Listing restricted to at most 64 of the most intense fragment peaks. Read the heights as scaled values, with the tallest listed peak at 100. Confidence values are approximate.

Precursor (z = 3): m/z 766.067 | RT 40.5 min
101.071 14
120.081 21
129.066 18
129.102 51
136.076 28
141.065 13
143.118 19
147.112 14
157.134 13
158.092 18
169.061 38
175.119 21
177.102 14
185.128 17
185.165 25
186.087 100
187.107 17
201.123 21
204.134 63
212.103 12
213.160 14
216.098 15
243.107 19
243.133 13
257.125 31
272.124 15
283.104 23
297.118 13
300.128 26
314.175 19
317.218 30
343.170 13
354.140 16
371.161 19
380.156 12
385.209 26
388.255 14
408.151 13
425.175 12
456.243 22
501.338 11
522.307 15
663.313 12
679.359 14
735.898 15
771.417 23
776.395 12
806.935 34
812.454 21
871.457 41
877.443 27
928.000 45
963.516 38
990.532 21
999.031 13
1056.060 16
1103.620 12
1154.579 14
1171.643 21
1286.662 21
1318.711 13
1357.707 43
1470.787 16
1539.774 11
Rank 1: no confident match
Precursor neutral mass: 2295.179 Da

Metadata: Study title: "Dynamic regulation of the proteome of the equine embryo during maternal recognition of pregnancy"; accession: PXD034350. In terms of species, the sample is from Equus caballus. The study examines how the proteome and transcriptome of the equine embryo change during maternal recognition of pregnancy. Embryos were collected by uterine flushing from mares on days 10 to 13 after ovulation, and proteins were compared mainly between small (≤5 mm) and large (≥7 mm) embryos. The sample: material: embryo (conceptus). Protein cleavage by trypsin. For these measurements the instrument was Q Exactive HF and fragmentation was done by HCD.